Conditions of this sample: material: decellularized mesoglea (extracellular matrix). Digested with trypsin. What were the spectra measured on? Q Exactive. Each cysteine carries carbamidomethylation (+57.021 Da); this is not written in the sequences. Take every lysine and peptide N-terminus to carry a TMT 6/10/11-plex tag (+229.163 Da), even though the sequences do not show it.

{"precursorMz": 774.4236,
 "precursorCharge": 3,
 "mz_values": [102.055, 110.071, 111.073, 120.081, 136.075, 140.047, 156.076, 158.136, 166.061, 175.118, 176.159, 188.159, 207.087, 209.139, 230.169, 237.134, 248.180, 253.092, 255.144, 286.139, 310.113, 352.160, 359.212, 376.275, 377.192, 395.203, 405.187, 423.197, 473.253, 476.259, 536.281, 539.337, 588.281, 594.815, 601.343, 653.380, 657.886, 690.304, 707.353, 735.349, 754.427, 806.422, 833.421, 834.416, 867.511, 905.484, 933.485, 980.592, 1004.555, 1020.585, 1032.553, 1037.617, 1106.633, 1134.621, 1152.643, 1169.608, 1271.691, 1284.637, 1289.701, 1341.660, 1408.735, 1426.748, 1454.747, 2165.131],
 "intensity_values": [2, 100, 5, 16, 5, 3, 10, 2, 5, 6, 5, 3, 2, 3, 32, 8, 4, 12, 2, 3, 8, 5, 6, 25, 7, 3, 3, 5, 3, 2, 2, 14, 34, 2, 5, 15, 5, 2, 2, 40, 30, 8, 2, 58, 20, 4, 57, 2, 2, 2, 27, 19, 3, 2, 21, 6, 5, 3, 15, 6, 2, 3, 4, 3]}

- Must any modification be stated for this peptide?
  Yes, it is modified: deamidation on N9.

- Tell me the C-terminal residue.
  K, that is, lysine.

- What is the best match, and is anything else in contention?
  1. ENDFVVVHN(deam)GIITNYK: 99%

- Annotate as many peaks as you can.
  110.071 -> imm. H; 834.416 -> b(5); 933.485 -> b(6); 735.349 -> b(4); 588.281 -> b(3); 230.169 -> whole tag; 754.427 -> y(4); 1032.553 -> b(7); 376.275 -> y(1); 1152.643 -> y(8); 867.511 -> y(5); 1037.617 -> y(7); 120.081 -> imm. F; 653.380 -> y(3); 1289.701 -> y(9); 539.337 -> y(2); 253.092 -> internal HN(deam); 806.422 -> a(5); 237.134 -> internal VH; 310.113 -> internal HN(deam)G; 1169.608 -> b(8); 1341.660 -> b(10); 359.212 -> b(1); 423.197 -> internal HN(deam)GI; 111.073 -> imm. H M+1; 1271.691 -> y(9)-18; 352.160 -> internal VHN(deam); 136.075 -> imm. Y; 1454.747 -> b(11); 1426.748 -> a(11); 209.139 -> internal VH-28; 286.139 -> internal N(deam)GI; 1284.637 -> b(9); 473.253 -> b(2); 1004.555 -> a(7); 980.592 -> y(6); 707.353 -> a(4); 102.055 -> imm. E; 1020.585 -> y(7)-17

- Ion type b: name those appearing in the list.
  b1, b2, b3, b4, b5, b6, b7, b8, b9, b10 and b11.

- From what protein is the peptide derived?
  glutamine--fructose-6-phosphate transaminase (isomerizing) (NEMVEDRAFT_v1g175439, A7SXV0), residues 107 to 122.

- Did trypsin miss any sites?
  Zero missed sites.